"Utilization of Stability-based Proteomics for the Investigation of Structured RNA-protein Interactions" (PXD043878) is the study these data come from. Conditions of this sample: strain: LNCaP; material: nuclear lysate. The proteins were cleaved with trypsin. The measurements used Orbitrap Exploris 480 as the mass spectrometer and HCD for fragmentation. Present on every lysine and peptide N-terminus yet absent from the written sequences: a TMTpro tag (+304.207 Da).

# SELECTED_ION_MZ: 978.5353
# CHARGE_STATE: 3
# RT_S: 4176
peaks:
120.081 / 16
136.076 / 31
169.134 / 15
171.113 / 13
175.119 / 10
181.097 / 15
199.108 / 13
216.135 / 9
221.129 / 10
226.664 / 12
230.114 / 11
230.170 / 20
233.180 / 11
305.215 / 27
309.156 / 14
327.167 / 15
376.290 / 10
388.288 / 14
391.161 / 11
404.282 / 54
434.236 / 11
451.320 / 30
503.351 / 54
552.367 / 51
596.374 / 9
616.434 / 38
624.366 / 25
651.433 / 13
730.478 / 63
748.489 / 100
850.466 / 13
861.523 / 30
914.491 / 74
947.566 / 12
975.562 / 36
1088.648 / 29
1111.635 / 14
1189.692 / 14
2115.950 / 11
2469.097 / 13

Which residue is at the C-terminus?
That is lysine (K).

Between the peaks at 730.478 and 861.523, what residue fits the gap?
Peak-to-peak difference 131.045; matches methionine (M), residue mass 131.040.

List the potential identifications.
VVLNMNLTPTQGSYTFDPVTK
Assignment confidence: 0.99
Competing matches: nothing close

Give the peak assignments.
* 451.320 = y1 +K
* 552.367 = y2 +T
* 651.433 = y3 +V
* 748.489 = y4 +P
* 1111.635 = y7 +TFD
* 404.282 = b1 +V
* 503.351 = b2 +V
* 616.434 = b3 +L
* 730.478 = b4 +N
* 861.523 = b5 +M
* 975.562 = b6 +N
* 1088.648 = b7 +L
* 1189.692 = b8 +T
* 376.290 = a1
* 947.566 = a6
* 171.113 = int(TP-CO)
* 181.097 = int(TP-H2O)
* 199.108 = int(TP)
* 230.114 = int(TQ)
* 309.156 = int(PTQ-H2O)
* 327.167 = int(PTQ)
* 120.081 = Imm-F
* 136.076 = Imm-Y
* 305.215 = intact tag

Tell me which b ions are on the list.
b1, b2, b3, b4, b5, b6, b7 and b8.